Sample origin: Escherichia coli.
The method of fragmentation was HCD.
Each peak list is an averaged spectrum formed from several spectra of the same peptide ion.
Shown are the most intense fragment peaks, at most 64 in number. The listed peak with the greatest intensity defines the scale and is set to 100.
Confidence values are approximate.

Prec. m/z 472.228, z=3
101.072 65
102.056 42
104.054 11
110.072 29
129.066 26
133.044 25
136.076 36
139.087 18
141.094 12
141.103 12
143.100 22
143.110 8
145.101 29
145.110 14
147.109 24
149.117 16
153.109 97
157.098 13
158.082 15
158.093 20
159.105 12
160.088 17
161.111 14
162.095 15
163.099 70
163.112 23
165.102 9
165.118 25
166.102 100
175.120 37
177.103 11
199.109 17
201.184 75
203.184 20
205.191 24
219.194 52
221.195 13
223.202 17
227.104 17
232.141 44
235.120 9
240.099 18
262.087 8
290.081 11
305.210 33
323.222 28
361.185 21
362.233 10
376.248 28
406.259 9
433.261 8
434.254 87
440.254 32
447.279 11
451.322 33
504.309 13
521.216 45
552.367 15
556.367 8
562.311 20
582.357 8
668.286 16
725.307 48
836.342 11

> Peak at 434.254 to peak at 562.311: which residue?
Spacing 128.057 -> glutamine (Q), residue mass 128.059.

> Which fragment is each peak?
175.12,y1+
232.14,y2+
361.19,y3+
521.22,y4+
668.29,y5+
725.31,y6+
434.25,b1+
562.31,b2+
158.09,y1-NH3+
836.34,y7-NH3+
406.26,a1+
101.07,immonium Q
102.06,immonium E
133.04,immonium C(cam)
305.21,whole tag

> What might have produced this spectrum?
[+304.2054]-EQQGFC[+57.0215]EGR
ID confidence: 0.99
Other contenders: none

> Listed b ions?
b1 and b2.

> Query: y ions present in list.
y1, y2, y3, y4, y5 and y6.

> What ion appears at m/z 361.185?
m/z 361.185 is due to y3+, that is, the last 3 residues (EGR), charge 1+.